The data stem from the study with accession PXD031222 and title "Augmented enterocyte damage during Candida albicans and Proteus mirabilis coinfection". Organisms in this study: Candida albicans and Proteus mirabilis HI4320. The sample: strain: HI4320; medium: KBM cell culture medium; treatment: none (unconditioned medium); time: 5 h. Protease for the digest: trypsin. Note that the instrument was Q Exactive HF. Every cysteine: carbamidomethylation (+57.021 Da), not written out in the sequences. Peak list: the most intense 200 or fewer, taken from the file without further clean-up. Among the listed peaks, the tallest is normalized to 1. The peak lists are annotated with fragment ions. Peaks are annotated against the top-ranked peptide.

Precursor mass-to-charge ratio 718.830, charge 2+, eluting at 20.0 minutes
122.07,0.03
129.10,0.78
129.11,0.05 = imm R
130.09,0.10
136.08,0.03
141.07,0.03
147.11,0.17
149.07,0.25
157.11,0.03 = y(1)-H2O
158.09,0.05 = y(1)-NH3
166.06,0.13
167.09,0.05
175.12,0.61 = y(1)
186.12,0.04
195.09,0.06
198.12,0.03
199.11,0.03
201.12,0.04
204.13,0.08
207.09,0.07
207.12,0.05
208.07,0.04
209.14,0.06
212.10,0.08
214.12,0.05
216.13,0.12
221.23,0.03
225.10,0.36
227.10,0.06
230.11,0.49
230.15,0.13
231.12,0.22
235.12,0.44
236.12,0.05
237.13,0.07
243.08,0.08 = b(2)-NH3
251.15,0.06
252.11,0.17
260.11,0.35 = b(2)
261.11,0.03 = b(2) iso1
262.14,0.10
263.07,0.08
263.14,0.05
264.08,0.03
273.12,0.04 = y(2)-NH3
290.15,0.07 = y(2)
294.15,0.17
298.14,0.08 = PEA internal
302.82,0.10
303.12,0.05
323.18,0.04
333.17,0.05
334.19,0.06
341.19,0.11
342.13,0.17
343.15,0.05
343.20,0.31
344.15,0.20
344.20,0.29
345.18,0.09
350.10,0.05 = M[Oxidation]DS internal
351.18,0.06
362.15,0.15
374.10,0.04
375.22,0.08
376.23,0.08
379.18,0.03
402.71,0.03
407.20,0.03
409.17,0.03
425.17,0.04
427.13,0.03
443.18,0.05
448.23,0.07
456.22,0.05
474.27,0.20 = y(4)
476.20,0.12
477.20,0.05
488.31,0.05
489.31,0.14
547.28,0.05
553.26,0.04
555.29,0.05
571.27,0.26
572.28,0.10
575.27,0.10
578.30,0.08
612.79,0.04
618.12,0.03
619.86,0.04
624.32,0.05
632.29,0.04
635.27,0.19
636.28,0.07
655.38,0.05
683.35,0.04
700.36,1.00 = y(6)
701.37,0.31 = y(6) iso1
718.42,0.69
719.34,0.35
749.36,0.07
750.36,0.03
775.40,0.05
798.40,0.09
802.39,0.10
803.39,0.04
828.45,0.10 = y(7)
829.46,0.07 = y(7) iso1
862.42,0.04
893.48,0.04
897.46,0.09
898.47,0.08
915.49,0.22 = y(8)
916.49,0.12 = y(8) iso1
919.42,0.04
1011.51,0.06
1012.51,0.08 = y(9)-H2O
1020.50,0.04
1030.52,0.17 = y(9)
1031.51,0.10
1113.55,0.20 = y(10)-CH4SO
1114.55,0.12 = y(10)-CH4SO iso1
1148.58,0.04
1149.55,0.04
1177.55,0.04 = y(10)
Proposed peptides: {"MQM[Oxidation]DSKPEALDR": "99%"}
PTMs: oxidation on M3 | Explained intensity: 27% | Bond coverage: 8 of 11 | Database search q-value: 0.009 | Species: Proteus mirabilis | Measured neutral mass: 1435.645 Da | Order not shown by the fragments: M1-Q2, P7-E8, A9-L10
Probably co-isolated: SHHNVGGLPEDM[Oxidation]K, 2+, precursor 718.83. Ions: y(1) 147.11, b(2) 225.10, y(2) 294.15, b(3) 362.15, y(3) 409.17, b(4) 476.20, b(5) 575.27, b(6) 632.29, y(5) 635.27, b(8) 802.39